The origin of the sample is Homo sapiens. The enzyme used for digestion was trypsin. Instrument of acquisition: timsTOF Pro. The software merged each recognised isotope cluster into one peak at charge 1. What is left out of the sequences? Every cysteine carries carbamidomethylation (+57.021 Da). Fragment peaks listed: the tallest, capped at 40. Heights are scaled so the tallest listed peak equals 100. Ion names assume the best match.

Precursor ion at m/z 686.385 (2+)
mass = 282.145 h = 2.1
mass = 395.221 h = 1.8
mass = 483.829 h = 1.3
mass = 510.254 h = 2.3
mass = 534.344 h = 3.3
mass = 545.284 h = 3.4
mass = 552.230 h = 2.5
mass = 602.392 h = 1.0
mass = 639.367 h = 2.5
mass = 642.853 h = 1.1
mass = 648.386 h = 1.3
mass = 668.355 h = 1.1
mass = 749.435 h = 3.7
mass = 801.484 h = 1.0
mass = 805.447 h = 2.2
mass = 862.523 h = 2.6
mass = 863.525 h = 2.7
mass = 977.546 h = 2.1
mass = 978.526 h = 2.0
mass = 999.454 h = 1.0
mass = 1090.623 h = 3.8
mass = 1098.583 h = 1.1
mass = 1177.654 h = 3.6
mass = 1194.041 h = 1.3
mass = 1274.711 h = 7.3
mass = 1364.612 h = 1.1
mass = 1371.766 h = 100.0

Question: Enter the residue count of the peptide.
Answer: The peptide has 12 residues.

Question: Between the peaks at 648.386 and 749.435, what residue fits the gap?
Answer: The residue matching the gap of 101.049 is threonine (T), residue mass 101.048.

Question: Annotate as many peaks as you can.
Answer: 282.145 b3; 510.254 b5; 534.344 y4; 648.386 y5; 749.435 y6; 862.523 y7; 863.525 y7 M+1; 977.546 y8; 1090.623 y9; 1098.583 b10; 1177.654 y10; 1274.711 y11; 1371.766 p

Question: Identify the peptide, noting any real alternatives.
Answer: PPSIDLTNFLVR, high

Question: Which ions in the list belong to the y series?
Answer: y4, y5, y6, y7, y8, y9, y10 and y11.

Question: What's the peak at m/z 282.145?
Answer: For m/z 282.145, the assignment is b3: the first 3 residues (PPS), charge 1+.

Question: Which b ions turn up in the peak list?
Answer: b3, b5 and b10.

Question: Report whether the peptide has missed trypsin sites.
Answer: There are none.